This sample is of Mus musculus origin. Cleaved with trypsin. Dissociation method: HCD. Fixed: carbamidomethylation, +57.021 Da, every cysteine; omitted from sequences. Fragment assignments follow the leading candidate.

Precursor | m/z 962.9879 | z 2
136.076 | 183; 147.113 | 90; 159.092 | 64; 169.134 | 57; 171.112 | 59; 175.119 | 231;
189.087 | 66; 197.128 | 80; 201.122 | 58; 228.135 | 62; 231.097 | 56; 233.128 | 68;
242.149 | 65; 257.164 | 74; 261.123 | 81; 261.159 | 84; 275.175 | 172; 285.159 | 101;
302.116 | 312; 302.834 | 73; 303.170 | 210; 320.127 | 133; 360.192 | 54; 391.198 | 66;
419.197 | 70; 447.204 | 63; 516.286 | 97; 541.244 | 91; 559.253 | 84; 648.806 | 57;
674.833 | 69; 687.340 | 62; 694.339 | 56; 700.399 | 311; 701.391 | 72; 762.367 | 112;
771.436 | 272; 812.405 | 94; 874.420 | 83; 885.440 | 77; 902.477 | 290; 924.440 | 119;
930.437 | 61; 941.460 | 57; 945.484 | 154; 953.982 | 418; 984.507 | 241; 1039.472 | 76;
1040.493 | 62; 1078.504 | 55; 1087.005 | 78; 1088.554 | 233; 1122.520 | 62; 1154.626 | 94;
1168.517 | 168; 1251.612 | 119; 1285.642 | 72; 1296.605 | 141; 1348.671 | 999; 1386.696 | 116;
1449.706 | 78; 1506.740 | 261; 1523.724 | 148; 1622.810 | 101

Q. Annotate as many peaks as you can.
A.
- y1, 175.119
- y7, 924.440
- y8, 1039.472
- y9, 1168.517
- y10, 1296.605
- y10^2, 648.806
- y14, 1622.810
- y15^2, 885.440
- b2, 303.170
- b5, 516.286
- b13, 1523.724
- b13^2, 762.367
- y12-17, 1449.706
- b2-18, 285.159
- b9-17, 984.507
- a2, 275.175
- parent-18^2, 953.982
- int GGI, 228.135
- int YNL, 391.198
- imm(Y), 136.076

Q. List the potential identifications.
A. [+42.0106]-IFVGGIKEDTEEYNLR
Match confidence: 85%
Competing matches: none found